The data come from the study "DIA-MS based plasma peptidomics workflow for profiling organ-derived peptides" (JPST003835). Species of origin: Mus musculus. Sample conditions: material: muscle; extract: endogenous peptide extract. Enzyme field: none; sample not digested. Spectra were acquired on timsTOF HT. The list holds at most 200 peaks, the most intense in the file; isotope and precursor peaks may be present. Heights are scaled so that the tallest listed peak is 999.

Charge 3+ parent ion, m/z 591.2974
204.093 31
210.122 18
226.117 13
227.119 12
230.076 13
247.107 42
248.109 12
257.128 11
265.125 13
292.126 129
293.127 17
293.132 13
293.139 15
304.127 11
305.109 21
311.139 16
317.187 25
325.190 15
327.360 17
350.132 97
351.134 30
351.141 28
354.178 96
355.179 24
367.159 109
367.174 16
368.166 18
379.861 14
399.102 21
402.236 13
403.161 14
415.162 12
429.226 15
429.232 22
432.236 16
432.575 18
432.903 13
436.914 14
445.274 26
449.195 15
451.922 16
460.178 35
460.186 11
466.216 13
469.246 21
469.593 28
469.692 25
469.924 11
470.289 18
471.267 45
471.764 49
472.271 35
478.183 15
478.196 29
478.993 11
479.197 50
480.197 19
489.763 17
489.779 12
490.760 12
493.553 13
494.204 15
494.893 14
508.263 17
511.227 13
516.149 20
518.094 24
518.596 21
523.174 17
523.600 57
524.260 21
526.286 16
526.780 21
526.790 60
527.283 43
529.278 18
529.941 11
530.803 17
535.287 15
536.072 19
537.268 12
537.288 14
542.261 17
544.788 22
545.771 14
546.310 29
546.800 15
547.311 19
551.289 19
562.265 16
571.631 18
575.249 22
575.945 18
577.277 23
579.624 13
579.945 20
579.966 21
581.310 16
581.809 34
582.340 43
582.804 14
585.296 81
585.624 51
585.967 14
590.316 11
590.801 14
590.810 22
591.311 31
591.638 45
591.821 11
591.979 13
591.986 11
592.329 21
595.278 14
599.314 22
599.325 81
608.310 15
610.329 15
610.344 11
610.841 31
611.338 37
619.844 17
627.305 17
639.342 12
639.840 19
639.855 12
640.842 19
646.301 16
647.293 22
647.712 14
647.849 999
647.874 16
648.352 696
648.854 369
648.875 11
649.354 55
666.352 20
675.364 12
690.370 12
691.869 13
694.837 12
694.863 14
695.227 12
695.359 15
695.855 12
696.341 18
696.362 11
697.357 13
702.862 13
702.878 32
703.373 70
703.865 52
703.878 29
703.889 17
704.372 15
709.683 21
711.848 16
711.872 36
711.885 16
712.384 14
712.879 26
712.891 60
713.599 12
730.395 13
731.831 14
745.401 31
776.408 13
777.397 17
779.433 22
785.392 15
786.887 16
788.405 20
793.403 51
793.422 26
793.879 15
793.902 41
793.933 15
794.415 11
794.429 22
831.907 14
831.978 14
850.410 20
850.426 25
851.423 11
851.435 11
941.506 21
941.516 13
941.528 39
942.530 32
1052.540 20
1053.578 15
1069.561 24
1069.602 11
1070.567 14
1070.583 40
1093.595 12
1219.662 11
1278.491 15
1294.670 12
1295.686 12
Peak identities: 226.117: internal QP, 317.187: y3, 325.190: internal QPV, 350.132: b3, 351.134: b3 iso1, 354.178: internal QPQ, 355.179: internal QPQ iso1, 429.226: internal YHK, 445.274: y4, 460.178: b4-H2O, 471.267: y8 2+, 471.764: y8 2+ iso1, 478.196: b4, 526.780: y9-NH3 2+, 529.278: y13 3+, 535.287: y9 2+, 575.249: b5, 582.340: y5, 585.296: precursor-H2O 3+, 599.325: y10 2+, 639.342: y11-NH3 2+, 639.840: y11-NH3 2+ iso1, 647.849: y11 2+, 648.352: y11 2+ iso1, 648.854: y11 2+ iso2, 649.354: y11 2+ iso3, 703.373: y12-NH3 2+, 703.878: y12-NH3 2+ iso1, 711.872: y12 2+, 745.401: y6, 793.403: y13 2+, 793.902: y13 2+ iso1, 941.528: y8, 942.530: y8 iso1, 1052.540: y9-NH3, 1069.561: y9, 1070.567: y9 iso1, 1294.670: y11
Candidate: GEYQPQQPVYHKIQG
Est. probability: 0.99
Modified residues: none; Calculated monoisotopic mass: 1770.8689 Da; Error: +0.8 ppm; Protein's organism: Mus musculus